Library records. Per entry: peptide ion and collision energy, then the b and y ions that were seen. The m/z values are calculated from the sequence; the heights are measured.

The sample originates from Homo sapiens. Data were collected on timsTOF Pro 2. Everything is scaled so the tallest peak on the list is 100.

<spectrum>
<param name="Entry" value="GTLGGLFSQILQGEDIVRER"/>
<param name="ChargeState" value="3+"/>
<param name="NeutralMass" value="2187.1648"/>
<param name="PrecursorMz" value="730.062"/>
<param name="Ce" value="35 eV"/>
<mzs>304.162 329.182 386.203 394.225 487.257 551.286 607.828 646.356 664.370 672.415 728.399 771.915 787.442 845.450 901.992 930.502 943.013 959.013 973.506 974.531 1015.555 1215.673</mzs>
<intensities>37 21 23 10 34 29 59 46 61 26 52 21 48 100 36 39 45 77 21 51 41 9</intensities>
<assignment>"y2" "b4" "b5" "y6^2+" "y8^2+" "y9^2+" "y10^2+" "b7" "y11^2+" "y5" "y12^2+" "y13^2+" "y6" "y14^2+" "y15^2+" "y16^2+" "b18^2+" "y17^2+" "y8" "b10" "y18^2+" "b12"</assignment>
</spectrum>

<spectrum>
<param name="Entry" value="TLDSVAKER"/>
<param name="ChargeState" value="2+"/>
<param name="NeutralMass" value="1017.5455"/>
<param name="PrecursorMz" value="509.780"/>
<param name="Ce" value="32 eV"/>
<mzs>215.139 304.162 330.166 417.198 432.257 503.294 516.266 602.362 689.394 804.421 917.505</mzs>
<intensities>8 8 7 3 11 37 2 16 41 100 5</intensities>
<assignment>"b2" "y2" "b3" "b4" "y3" "y4" "b5" "y5" "y6" "y7" "y8"</assignment>
</spectrum>

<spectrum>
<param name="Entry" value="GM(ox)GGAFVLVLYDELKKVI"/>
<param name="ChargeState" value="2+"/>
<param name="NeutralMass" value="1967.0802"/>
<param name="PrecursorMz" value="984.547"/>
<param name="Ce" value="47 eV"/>
<mzs>359.265 390.144 487.360 537.213 600.444 636.281 749.365 844.514 848.433 961.518 1007.577 1120.661 1124.581 1219.730 1239.608 1332.814 1368.650 1431.882 1481.734 1649.988</mzs>
<intensities>96 53 13 36 61 65 32 15 91 32 39 15 15 45 76 100 15 13 27 16</intensities>
<assignment>"y3" "b5" "y4" "b6" "y5" "b7" "b8" "y7" "b9" "b10" "y8" "y9" "b11" "y10" "b12" "y11" "b13" "y12" "b14" "y14"</assignment>
</spectrum>

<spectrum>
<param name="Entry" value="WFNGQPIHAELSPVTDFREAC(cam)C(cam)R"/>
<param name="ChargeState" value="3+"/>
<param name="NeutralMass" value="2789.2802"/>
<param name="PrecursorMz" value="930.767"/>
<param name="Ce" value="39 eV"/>
<mzs>334.155 448.198 499.718 505.219 633.278 843.415 905.914 974.444 1079.512 1113.456 1172.052 1229.073 1308.592 1380.670</mzs>
<intensities>67 40 100 29 61 13 49 13 79 13 40 47 29 17</intensities>
<assignment>"b2" "b3" "y7^2+" "b4" "b5" "b7" "y15^2+" "y16^2+" "y18^2+" "y8" "y20^2+" "y21^2+" "b22^2+" "b12"</assignment>
</spectrum>

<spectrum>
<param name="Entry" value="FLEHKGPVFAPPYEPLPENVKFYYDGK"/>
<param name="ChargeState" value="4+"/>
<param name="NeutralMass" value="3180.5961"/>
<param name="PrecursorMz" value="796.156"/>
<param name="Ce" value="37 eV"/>
<mzs>319.161 390.202 405.219 454.753 482.225 527.261 528.287 563.806 567.285 612.332 631.806 645.288 660.859 680.333 712.378 736.875 785.401 792.356 849.922 908.499 911.980 920.451 931.454 979.980 1019.520 1028.507 1055.567 1126.604 1133.563 1137.560 1359.658 1483.773 1569.795</mzs>
<intensities>30 65 46 80 76 32 49 18 35 56 63 15 70 56 48 100 18 75 68 30 70 89 37 93 15 76 17 52 65 15 30 41 76</intensities>
<assignment>"y3" "b3" "b7^2+" "b8^2+" "y4" "b4" "b9^2+" "b10^2+" "y9^2+" "b11^2+" "y10^2+" "y5" "b12^2+" "y11^2+" "b6" "y12^2+" "y13^2+" "y6" "y14^2+" "b8" "b16^2+" "y7" "y15^2+" "y16^2+" "y8" "y17^2+" "b9" "b10" "y9" "y19^2+" "y11" "b13" "y13"</assignment>
</spectrum>

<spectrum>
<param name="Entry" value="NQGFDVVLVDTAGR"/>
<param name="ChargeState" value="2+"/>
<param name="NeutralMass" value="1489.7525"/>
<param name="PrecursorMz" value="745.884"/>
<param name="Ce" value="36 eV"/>
<mzs>243.109 300.130 404.225 447.199 519.252 562.226 618.321 661.294 731.405 760.362 830.473 929.541 1044.568 1191.637 1248.658 1316.648</mzs>
<intensities>100 92 47 59 73 20 45 92 84 92 84 59 55 63 49 49</intensities>
<assignment>"b2" "b3" "y4" "b4" "y5" "b5" "y6" "b6" "y7" "b7" "y8" "y9" "y10" "y11" "y12" "b13"</assignment>
</spectrum>

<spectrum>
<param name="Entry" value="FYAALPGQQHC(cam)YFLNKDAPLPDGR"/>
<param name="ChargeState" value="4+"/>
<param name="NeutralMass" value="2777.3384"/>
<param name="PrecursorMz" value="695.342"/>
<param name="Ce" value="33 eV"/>
<mzs>382.176 444.220 484.762 541.783 654.357 725.394 753.391 833.406 840.421 1082.559 1107.031</mzs>
<intensities>35 46 35 14 66 32 14 100 42 80 48</intensities>
<assignment>"b3" "y4" "y9^2+" "y10^2+" "y6" "y7" "y13^2+" "y14^2+" "y8" "y10" "y19^2+"</assignment>
</spectrum>

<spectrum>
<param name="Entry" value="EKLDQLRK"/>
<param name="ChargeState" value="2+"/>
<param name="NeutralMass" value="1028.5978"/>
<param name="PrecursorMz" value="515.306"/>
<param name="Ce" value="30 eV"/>
<mzs>258.145 371.229 416.298 544.357 659.383 727.398 772.468 883.500</mzs>
<intensities>51 64 48 27 14 24 100 61</intensities>
<assignment>"b2" "b3" "y3" "y4" "y5" "b6" "y6" "b7"</assignment>
</spectrum>

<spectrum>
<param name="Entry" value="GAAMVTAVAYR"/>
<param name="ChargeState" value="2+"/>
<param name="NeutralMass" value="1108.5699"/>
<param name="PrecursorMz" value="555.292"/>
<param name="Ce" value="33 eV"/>
<mzs>200.103 331.143 338.182 409.219 508.288 531.260 579.325 680.373 779.441 910.482 981.519</mzs>
<intensities>48 27 8 42 35 8 65 100 86 48 18</intensities>
<assignment>"b3" "b4" "y2" "y3" "y4" "b6" "y5" "y6" "y7" "y8" "y9"</assignment>
</spectrum>